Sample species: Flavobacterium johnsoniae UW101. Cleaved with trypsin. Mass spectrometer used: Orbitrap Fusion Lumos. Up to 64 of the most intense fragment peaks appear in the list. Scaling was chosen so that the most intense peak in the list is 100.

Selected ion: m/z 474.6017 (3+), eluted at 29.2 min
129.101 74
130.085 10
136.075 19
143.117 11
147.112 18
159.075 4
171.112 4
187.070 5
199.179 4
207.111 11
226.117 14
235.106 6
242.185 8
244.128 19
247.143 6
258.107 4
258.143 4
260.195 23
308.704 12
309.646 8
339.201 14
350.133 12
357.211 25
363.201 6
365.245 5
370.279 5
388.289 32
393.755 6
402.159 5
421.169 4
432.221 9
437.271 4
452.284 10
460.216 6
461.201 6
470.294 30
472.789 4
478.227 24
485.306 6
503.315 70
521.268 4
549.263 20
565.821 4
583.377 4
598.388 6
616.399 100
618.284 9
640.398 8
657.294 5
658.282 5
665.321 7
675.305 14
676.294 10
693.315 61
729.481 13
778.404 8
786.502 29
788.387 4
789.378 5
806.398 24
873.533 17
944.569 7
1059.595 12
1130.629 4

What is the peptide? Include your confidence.
KYADASGLLDKLK [0.99]

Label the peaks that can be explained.
y1-H2O = 129.10, y1-NH3 = 130.09, Imm-Y = 136.08, GL-CO internal = 143.12, y1 = 147.11, AS internal = 159.08, GL internal = 171.11, AD internal = 187.07, YA-CO internal = 207.11, YA internal = 235.11, y2-H2O = 242.19, DK internal = 244.13, ADA internal = 258.11, SGL internal = 258.14, y2 = 260.20, y5^2+ = 308.70, b6-H2O^2+ = 309.65, YAD internal = 350.13, LDK internal = 357.21, b3 = 363.20, y6^2+ = 365.25, y3-H2O = 370.28, y3 = 388.29, y7^2+ = 393.76, YADA internal = 421.17, y8^2+ = 437.27, b4-H2O = 460.22, b4-NH3 = 461.20, LLDK internal = 470.29, y9^2+ = 472.79, b4 = 478.23, y4-H2O = 485.31, y4 = 503.32, a5 = 521.27, b5 = 549.26, y11^2+ = 565.82, y5-H2O = 598.39, y5 = 616.40, b6-H2O = 618.28, a7 = 665.32, b7-H2O = 675.31, b7-NH3 = 676.29, b7 = 693.32, y6 = 729.48, a8 = 778.40, y7 = 786.50, b8-H2O = 788.39, b8-NH3 = 789.38, b8 = 806.40, y8 = 873.53, y9 = 944.57, y10 = 1059.60, y11 = 1130.63

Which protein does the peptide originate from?
DNA gyrase subunit B (gyrB, A5FHP2), residues 305 to 317.